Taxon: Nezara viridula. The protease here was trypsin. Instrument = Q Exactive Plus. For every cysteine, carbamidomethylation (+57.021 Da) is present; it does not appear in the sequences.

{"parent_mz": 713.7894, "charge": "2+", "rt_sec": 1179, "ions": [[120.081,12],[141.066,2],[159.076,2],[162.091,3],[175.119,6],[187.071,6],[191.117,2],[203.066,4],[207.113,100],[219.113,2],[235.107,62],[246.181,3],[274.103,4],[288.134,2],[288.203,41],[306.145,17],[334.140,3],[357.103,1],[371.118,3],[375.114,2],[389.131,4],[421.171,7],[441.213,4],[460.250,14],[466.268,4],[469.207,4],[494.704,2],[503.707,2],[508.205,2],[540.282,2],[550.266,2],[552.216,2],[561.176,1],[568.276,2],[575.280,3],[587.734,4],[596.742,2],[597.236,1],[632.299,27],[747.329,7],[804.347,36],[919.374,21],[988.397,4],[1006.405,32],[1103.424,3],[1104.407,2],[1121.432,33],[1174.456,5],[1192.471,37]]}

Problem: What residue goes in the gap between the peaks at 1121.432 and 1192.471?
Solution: The separation is 71.039, consistent with alanine (A) at residue mass 71.037.

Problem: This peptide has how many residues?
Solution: The peptide is 14 residues long.

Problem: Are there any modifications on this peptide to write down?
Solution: The answer is yes: deamidation on N10.

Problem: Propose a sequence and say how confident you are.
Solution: SFADSDGDGN[+0.9840]GDLR
Certainty: almost certain
Lower-ranked matches: nothing close

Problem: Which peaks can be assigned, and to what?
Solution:
- 175.12: y1
- 288.20: y2
- 460.25: y4
- 575.28: y5
- 632.30: y6
- 747.33: y7
- 804.35: y8
- 919.37: y9
- 1006.41: y10
- 503.71: y10^2
- 1121.43: y11
- 1192.47: y12
- 596.74: y12^2
- 235.11: b2
- 306.15: b3
- 421.17: b4
- 508.21: b5
- 988.40: y10-H2O
- 494.70: y10-H2O^2
- 1103.42: y11-H2O
- 1104.41: y11-NH3
- 552.22: y11-H2O^2
- 1174.46: y12-H2O
- 587.73: y12-H2O^2
- 288.13: b3-H2O
- 207.11: a2
- 159.08: internal-AD-CO
- 187.07: internal-AD
- 191.12: internal-FA-CO
- 203.07: internal-DS
- 219.11: internal-FA
- 274.10: internal-ADS
- 334.14: internal-FAD
- 375.11: internal-DSDG
- 389.13: internal-ADSD
- 120.08: immonium F

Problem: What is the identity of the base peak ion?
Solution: At m/z 207.113 the ion is a2, which denotes the first 2 residues (SF), charge 1+, minus CO.

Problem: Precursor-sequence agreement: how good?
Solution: The calculated m/z comes out at 713.7895, for an error of -0.1 ppm.

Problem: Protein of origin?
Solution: alpha-glucosidase (NEZAVI_LOCUS11507, A0A9P0MRX4), residues 45 to 58.

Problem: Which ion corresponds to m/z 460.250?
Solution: The peak at m/z 460.250 comes from y4, that is, the last 4 residues (GDLR), charge 1+.